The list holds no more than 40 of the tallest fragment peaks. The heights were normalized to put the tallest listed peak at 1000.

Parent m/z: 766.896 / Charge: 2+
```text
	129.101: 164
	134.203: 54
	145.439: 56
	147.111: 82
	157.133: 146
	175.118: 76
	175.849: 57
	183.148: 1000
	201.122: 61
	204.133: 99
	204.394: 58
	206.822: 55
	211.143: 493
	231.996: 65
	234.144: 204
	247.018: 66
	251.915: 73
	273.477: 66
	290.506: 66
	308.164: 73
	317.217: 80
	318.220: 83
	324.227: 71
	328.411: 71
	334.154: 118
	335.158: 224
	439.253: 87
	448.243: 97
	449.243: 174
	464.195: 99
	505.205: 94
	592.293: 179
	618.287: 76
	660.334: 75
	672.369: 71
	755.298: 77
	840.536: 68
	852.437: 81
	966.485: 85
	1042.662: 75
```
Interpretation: [+26.0157]-ALLDQNFIKDDSK
Confidence in the match: 80%
Assigned peaks:
129.101,y1-H2O
147.111,y1
183.148,a2
211.143,b2
234.144,y2
324.227,b3
439.253,b4
464.195,y4
505.205,int(DQNF)
592.293,y5
852.437,y7
966.485,y8

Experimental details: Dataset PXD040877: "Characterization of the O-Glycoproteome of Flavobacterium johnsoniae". The sample comes from Flavobacterium johnsoniae UW101. Sample conditions: strain: UW101; material: soluble fraction; extract: SDS-PAGE gel bands, trypsin digest. The digest was prepared with trypsin. Data were collected on Orbitrap Fusion Lumos.